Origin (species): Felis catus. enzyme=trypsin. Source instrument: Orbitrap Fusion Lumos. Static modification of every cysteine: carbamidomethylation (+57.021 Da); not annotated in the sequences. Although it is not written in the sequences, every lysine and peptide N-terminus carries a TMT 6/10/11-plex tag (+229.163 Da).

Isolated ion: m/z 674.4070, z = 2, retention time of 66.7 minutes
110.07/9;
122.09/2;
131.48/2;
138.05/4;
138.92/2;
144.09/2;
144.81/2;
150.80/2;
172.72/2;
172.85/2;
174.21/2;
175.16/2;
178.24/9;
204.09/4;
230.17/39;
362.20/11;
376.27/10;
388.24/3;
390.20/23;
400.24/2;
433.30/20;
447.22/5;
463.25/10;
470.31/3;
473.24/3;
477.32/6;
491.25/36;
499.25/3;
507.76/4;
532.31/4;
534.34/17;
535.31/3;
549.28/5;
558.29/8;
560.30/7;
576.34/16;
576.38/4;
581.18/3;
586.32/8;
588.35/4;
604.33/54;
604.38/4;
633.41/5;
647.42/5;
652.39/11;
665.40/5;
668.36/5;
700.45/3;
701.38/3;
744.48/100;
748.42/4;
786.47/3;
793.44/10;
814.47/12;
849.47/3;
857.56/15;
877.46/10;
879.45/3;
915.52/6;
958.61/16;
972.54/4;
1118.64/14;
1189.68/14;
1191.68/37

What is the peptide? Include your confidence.
CTLPLTGK
Posterior probability: 99%

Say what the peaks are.
- y5, 744.48
- b3, 604.33
- cleaved tag, 230.17
- b2, 491.25
- b1, 390.20
- y2, 433.30
- y3, 534.34
- y7, 958.61
- a3, 576.34
- y6, 857.56
- b5, 814.47
- a1, 362.20
- a2, 463.25
- y1, 376.27
- b3-H2O, 586.32
- b6, 915.52
- y4, 647.42
- prec-H2O^2, 665.40
- b7, 972.54
- b4, 701.38
- b2-H2O, 473.24
- a5, 786.47
Probably co-isolated: ASFVNEHTICGVTK, 3+, precursor 674.37. Ions: b2 388.24, y2 477.32, b3 535.31, y4 633.41, b5 748.42, y5 793.44, b6 877.46